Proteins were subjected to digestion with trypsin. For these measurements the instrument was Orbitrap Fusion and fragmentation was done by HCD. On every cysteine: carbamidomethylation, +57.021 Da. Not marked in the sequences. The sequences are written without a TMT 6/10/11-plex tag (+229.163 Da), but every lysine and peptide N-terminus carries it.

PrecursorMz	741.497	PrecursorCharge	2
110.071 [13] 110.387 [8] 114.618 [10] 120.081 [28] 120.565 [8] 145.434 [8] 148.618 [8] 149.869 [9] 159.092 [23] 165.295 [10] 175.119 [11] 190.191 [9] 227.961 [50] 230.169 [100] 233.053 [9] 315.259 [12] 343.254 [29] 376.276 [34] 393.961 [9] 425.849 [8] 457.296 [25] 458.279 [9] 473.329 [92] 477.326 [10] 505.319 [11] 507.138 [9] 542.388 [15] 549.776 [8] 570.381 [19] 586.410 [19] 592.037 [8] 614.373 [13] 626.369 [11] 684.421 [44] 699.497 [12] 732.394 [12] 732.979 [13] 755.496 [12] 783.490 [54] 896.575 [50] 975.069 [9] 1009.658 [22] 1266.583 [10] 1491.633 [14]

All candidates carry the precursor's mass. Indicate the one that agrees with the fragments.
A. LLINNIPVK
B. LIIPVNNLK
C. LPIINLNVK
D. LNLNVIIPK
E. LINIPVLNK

D = LNLNVIIPK. Per candidate, the matched b and y ions number 4 for A, 4 for B, 3 for C, 11 for D and 3 for E.

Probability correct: 99%
What each peak is: 230.169 (tag ion); 315.259 (a1+); 343.254 (b1+); 376.276 (y1+); 457.296 (b2+); 473.329 (y2+); 542.388 (a3+); 570.381 (b3+); 586.410 (y3+); 684.421 (b4+); 699.497 (y4+); 732.979 (precursor-NH3++); 755.496 (a5+); 783.490 (b5+); 896.575 (b6+); 1009.658 (b7+)